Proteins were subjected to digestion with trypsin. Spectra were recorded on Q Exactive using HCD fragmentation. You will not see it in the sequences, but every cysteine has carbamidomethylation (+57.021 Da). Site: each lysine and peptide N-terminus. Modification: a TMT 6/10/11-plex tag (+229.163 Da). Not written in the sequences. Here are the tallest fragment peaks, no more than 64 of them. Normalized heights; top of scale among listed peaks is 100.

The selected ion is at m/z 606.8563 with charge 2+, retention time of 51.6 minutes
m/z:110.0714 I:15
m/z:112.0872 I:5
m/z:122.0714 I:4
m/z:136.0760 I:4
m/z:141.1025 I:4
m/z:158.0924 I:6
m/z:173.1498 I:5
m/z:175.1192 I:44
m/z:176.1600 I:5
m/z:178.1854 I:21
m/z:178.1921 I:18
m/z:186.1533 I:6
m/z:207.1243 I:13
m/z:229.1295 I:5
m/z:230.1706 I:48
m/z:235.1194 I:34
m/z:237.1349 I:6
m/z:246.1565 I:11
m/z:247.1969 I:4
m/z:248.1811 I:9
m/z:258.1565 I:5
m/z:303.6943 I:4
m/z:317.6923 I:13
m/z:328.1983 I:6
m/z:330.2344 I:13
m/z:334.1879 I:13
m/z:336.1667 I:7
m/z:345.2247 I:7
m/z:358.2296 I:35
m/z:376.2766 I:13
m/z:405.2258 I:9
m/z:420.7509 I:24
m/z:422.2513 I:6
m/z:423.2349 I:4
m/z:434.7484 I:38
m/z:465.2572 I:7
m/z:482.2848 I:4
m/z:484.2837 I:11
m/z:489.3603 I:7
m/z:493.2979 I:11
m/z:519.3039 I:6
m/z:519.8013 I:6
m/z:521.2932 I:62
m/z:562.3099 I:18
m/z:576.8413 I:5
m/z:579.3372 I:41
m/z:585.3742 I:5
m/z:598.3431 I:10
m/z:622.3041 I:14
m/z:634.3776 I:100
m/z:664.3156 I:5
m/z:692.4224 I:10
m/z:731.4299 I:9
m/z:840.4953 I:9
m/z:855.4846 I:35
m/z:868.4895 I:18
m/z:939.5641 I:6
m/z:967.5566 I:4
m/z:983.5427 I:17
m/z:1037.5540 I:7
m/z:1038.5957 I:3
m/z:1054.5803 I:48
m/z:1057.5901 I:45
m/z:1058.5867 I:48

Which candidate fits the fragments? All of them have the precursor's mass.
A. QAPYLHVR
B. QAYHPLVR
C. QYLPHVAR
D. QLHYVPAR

It is C, QYLPHVAR. Ion types: b and y; matched: 5 for A, 5 for B, 17 for C and 8 for D.

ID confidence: very high, 99%
Interpreted peaks: 110.0714 H immonium | 112.0872 R-NH3 immonium | 136.0760 Y immonium | 158.0924 y1-NH3 | 175.1192 y1 | 207.1243 int PH-CO | 229.1295 y2-NH3 | 230.1706 tag ion | 235.1194 int PH | 237.1349 int HV | 246.1565 y2 | 328.1983 y3-NH3 | 330.2344 a1 | 334.1879 int PHV | 345.2247 y3 | 358.2296 b1 | 405.2258 int PHVA | 434.7484 b5++ | 465.2572 y4-NH3 | 482.2848 y4 | 484.2837 b6++ | 493.2979 a2 | 519.8013 b7++ | 521.2932 b2 | 562.3099 y5-NH3 | 579.3372 y5 | 598.3431 precursor-NH3++ | 634.3776 b3 | 692.4224 y6 | 731.4299 b4 | 840.4953 a5 | 855.4846 y7 | 868.4895 b5 | 939.5641 a6 | 967.5566 b6 | 1038.5957 b7